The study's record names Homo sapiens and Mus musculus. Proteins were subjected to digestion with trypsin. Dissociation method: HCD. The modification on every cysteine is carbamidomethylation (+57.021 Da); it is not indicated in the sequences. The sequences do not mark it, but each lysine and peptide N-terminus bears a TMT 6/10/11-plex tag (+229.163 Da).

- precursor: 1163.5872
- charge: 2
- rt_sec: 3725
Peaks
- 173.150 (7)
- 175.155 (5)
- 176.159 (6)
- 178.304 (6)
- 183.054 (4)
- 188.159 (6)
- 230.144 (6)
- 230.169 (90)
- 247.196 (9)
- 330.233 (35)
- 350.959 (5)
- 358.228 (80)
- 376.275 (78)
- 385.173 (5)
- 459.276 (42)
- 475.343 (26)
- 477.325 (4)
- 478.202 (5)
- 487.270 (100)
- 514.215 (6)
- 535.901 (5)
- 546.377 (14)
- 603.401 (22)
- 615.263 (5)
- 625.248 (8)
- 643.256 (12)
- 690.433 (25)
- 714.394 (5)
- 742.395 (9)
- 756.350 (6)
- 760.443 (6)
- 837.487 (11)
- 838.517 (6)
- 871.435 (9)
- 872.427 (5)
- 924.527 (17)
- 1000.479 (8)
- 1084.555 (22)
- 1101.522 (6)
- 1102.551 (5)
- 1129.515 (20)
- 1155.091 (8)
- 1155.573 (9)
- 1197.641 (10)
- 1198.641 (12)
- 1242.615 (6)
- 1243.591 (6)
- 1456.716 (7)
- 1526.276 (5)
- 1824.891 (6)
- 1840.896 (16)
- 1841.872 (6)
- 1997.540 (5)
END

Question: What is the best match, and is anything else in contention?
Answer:
1. QEPGTEEEICSFSGAVK (0.99)

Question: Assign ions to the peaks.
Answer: 230.17 [intact tag] | 330.23 [a1] | 358.23 [b1] | 376.28 [y1] | 385.17 [int EPGT] | 459.28 [a2] | 475.34 [y2] | 487.27 [b2] | 514.22 [int PGTEE] | 546.38 [y3] | 603.40 [y4] | 643.26 [int PGTEEE] | 690.43 [y5] | 714.39 [a5] | 742.40 [b5] | 837.49 [y6] | 871.44 [b6] | 924.53 [y7] | 1000.48 [b7] | 1084.56 [y8] | 1101.52 [a8] | 1129.52 [b8] | 1197.64 [y9] | 1198.64 [y9 M+1] | 1242.62 [b9]

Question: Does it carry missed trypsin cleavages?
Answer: No missed cleavages.

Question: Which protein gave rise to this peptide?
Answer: E3 ubiquitin-protein ligase TRIM33 (Trim33, Q99PP7, Mus musculus), residues 792 to 808.